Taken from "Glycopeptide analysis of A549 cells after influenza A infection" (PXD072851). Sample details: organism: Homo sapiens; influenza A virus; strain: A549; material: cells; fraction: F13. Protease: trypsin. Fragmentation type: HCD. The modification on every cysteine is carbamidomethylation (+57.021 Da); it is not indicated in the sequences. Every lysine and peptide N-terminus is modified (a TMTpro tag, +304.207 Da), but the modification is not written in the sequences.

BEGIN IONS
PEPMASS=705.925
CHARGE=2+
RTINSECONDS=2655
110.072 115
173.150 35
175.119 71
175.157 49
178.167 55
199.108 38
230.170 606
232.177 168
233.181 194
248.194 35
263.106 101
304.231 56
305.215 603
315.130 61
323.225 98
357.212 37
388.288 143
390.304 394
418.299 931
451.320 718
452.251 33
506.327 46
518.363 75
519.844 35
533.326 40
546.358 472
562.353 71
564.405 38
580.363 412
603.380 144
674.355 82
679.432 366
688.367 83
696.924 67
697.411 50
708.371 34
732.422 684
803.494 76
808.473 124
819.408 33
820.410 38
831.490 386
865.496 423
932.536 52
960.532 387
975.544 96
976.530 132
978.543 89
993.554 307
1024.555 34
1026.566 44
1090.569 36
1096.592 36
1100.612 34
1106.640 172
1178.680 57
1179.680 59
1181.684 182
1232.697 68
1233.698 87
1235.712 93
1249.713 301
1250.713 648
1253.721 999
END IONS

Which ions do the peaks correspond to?
451.320: y1
580.363: y2
679.432: y3
808.473: y4
865.496: y5
993.554: y6
418.299: b1
546.358: b2
603.380: b3
732.422: b4
831.490: b5
960.532: b6
562.353: y2-18
975.544: y6-18
976.530: y6-17
390.304: a1
518.363: a2
803.494: a5
932.536: a6
696.924: prec-18^2+
697.411: prec-17^2+
315.130: internal QGE
305.215: whole tag

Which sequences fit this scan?
LQGEVEK (99%)